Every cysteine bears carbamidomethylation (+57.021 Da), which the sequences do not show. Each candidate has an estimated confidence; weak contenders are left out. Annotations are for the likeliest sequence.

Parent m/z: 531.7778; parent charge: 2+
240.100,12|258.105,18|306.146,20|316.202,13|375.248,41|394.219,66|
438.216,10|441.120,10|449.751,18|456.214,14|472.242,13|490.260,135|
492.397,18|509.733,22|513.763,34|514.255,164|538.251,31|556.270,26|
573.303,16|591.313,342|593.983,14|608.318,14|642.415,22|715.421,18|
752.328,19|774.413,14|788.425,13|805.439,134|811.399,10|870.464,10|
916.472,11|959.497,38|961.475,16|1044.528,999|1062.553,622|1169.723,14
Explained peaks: 490.260 [y4] | 591.313 [y5] | 805.439 [y6] | 258.105 [b2] | 472.242 [b3] | 573.303 [y5-H2O] | 788.425 [y6-NH3] | 394.219 [y6-H2O²⁺] | 916.472 [y7-H2O] | 240.100 [b2-H2O] | 556.270 [b4-NH3]
Call: QEK[hydroxyisobutyryl]TDTVR
Reliability: 40%

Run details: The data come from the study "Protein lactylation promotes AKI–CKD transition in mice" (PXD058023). The biological source of the sample is Mus musculus. Conditions of this sample: material: kidney. The enzyme used for digestion was trypsin. Which instrument? timsTOF Pro. Note that fragments of known charge are reported as if singly charged.